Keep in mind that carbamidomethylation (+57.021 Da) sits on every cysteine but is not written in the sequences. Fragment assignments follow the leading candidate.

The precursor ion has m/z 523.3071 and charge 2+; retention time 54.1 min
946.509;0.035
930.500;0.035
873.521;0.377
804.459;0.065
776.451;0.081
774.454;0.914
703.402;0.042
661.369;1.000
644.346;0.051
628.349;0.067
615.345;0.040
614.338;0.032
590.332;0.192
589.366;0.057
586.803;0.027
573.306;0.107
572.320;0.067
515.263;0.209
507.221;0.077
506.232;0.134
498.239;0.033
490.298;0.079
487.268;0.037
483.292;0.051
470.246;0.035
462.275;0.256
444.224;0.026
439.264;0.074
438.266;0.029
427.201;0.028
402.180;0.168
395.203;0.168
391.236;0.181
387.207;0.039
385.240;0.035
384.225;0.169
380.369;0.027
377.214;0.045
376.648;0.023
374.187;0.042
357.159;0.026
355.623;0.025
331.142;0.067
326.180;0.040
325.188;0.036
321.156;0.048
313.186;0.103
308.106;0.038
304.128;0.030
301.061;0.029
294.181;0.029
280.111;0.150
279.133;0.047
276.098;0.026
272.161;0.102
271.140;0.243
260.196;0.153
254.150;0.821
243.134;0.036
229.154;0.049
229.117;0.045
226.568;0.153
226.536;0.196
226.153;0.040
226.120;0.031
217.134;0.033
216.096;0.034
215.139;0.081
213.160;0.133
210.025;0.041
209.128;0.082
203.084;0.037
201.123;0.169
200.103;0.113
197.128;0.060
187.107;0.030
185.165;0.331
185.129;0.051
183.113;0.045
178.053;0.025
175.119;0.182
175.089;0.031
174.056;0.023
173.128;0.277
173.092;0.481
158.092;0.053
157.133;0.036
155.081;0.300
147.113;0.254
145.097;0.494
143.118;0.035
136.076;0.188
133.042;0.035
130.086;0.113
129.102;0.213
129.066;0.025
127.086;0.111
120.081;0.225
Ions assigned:
* 147.113 = y1
* 260.196 = y2
* 391.236 = y3
* 462.275 = y4
* 590.332 = y5
* 661.369 = y6
* 774.454 = y7
* 873.521 = y8
* 173.092 = b2
* 272.161 = b3
* 385.240 = b4
* 129.102 = y1-H2O
* 130.086 = y1-NH3
* 573.306 = y5-NH3
* 644.346 = y6-NH3
* 155.081 = b2-H2O
* 254.150 = b3-H2O
* 438.266 = b5-H2O
* 145.097 = a2
* 157.133 = internal-LA-CO
* 173.128 = internal-TV-CO
* 175.089 = internal-AM-CO
* 183.113 = internal-TV-H2O
* 185.129 = internal-LA
* 185.165 = internal-VL-CO
* 200.103 = internal-AQ
* 201.123 = internal-TV
* 203.084 = internal-AM
* 213.160 = internal-VL
* 271.140 = internal-AQA
* 313.186 = internal-LAQ
* 331.142 = internal-QAM
* 384.225 = internal-LAQA
* 402.180 = internal-AQAM
* 444.224 = internal-QAMI
Leading candidate: ATVLAQAMIK (almost certain, 99%)
Calculated mass: 1044.6002 Da
Explained intensity: 67%
Bond coverage: 8 of 9
Species: Fervidobacterium changbaicum
Residues whose order the peaks leave open: A1-T2

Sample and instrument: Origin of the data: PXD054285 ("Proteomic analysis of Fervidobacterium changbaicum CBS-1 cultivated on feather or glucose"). The analysed material came from Fervidobacterium changbaicum. enzyme=trypsin. Instrument for these spectra: Orbitrap Exploris 480.